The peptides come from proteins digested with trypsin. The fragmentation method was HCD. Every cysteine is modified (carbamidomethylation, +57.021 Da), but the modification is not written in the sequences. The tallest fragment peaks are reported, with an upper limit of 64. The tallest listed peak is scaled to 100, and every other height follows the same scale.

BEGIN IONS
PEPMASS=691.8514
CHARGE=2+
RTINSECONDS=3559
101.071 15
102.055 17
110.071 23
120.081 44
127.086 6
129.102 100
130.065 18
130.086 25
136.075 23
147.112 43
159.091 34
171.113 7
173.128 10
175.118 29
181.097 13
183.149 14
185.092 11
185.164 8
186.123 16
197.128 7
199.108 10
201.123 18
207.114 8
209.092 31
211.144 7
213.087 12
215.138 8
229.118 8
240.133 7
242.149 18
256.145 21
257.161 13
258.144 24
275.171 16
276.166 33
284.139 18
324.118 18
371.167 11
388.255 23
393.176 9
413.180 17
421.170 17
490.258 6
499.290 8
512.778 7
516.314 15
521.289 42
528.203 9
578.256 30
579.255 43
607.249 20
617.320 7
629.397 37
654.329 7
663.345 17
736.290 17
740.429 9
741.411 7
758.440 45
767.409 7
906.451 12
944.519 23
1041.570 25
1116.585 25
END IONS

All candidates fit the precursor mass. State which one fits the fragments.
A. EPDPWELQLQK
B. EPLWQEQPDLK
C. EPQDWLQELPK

Chosen: A (EPDPWELQLQK). Looking at matched b and y ions, we get 9 for A, 2 for B and 1 for C.

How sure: 0.99
Fragment assignments:
- y1, 147.112
- y2, 275.171
- y3, 388.255
- y4, 516.314
- y5, 629.397
- y6, 758.440
- y7, 944.519
- y8, 1041.570
- y8 2+, 521.289
- y1-H2O, 129.102
- y1-NH3, 130.086
- y2-H2O, 257.161
- y2-NH3, 258.144
- y4-NH3, 499.290
- y6-H2O, 740.429
- y6-NH3, 741.411
- y8-NH3 2+, 512.778
- b2-H2O, 209.092
- b3-H2O, 324.118
- b4-H2O, 421.170
- b5-H2O, 607.249
- b6-H2O, 736.290
- a1, 102.055
- a2, 199.108
- internal PD-CO, 185.092
- internal PD, 213.087
- internal LQ, 242.149
- internal PW-CO, 256.145
- internal PW, 284.139
- internal PWE, 413.180
- internal PWELQL, 767.409
- Q immonium, 101.071
- W immonium, 159.091